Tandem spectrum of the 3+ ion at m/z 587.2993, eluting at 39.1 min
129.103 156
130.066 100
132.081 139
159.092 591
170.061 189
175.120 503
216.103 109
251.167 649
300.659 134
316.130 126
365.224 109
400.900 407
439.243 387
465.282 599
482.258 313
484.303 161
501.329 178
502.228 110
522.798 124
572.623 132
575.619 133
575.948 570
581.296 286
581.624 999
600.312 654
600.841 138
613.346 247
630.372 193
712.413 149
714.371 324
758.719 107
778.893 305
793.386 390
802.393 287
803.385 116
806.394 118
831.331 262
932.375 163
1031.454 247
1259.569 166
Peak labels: {"imm W": 159.092, "y1": 175.120, "y4²⁺": 251.167, "b2": 316.130, "y6²⁺": 365.224, "y11³⁺": 439.243, "y8²⁺": 465.282, "y12³⁺": 482.258, "y4-NH3": 484.303, "y4": 501.329, "y9²⁺": 522.798, "precursor-H2O³⁺": 581.296, "precursor-NH3³⁺": 581.624, "y10²⁺": 600.841, "y5-NH3": 613.346, "y5": 630.372, "y6-NH3": 712.413, "y12-NH3²⁺": 714.371, "y13-NH3²⁺": 778.893, "b13²⁺": 793.386, "b6": 831.331, "b7": 932.375, "b8": 1031.454, "b10": 1259.569}
Peptide: WEEDRDTVVEGLRR (99%)
Formula: C74H118N24O26
Mass error: +6.3 ppm
Bond coverage: 10 of 13
Protein match: 1-acyl-sn-glycerol-3-phosphate acyltransferase gamma (AGPAT3, Q9NRZ7)
Protein's organism: Homo sapiens
Precursor neutral mass: 1758.876 Da
Residues the ladder does not order: W1-E2, G11-R13

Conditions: Sample species: Homo sapiens. Enzyme used for proteolysis: trypsin. Fragmentation was carried out by HCD.